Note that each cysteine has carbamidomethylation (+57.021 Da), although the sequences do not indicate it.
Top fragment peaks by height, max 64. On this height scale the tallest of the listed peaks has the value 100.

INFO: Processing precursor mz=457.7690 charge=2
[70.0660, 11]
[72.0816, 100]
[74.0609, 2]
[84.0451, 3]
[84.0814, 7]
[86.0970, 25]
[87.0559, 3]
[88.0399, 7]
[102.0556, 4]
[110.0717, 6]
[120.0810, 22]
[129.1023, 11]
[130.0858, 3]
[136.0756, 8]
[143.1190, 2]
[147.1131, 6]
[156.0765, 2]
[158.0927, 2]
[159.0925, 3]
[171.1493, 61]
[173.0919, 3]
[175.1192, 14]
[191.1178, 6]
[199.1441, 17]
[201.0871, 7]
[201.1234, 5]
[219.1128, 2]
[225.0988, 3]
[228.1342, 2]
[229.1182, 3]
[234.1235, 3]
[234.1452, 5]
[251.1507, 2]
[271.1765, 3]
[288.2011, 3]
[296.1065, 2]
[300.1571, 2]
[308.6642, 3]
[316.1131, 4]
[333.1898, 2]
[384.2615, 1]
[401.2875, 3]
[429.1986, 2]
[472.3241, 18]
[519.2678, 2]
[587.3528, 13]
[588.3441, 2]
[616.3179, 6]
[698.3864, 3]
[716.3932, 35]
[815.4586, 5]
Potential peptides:
1) VVEDALIR 99%
Chemical formula: C40H71N11O13
Calculated mass: 913.5233 Da
Explained intensity: 71%
Order not fixed by the main ion series: none
Peak labels: immonium V 72.0816, a2 171.1493, y6 716.3932, immonium L/I 86.0970, y4 472.3241, b2 199.1441, y1 175.1192, y5 587.3528, immonium D 88.0399, y7 815.4586, int VE-CO 201.1234, immonium E 102.0556, int EDA 316.1131, y6-H2O 698.3864, y2 288.2011, int VE 229.1182, y2-NH3 271.1765, immonium E-H2O 84.0451, y3 401.2875, int EDAL 429.1986, int DAL 300.1571, y1-NH3 158.0927, y3-NH3 384.2615

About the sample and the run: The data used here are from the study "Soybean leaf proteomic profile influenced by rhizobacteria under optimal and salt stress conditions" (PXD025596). Species of origin: Glycine max. The sample: material: leaf; setting: growth chamber, vermiculite; time: 28 days after planting. The enzyme used for digestion was trypsin. Measurements were performed with Q Exactive HF as the instrument.